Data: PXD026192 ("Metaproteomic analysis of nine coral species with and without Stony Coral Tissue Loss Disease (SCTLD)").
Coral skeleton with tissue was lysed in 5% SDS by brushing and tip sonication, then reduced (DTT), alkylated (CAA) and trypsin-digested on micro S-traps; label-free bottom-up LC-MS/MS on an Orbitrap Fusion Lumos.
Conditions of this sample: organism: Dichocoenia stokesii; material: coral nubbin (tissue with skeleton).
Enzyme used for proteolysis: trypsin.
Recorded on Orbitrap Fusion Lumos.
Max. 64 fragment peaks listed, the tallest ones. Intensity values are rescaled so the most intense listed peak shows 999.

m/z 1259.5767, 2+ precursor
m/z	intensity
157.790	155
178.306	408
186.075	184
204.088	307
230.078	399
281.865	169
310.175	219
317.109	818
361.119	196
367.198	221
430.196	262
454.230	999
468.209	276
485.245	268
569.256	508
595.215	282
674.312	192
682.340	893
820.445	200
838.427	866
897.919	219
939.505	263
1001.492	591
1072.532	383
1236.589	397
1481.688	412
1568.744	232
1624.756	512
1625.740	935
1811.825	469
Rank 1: LSNDMFSVGSGSTYAYGVLDSGYK (confidence 90%)
Elemental formula: C111H164N26O39S | Theoretical neutral mass: 2517.1370 Da | Mass error: +0.7 ppm | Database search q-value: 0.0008 | Measured neutral mass: 2517.139 Da
Ion assignments: int(ND) 230.078 | y(2) 310.175 | int(SND) 317.109 | int(NDM) 361.119 | y(3) 367.198 | b(4) 430.196 | y(4) 454.230 | y(5) 569.256 | y(6) 682.340 | y(8) 838.427 | y(9) 1001.492 | y(10) 1072.532 | y(16) 1624.756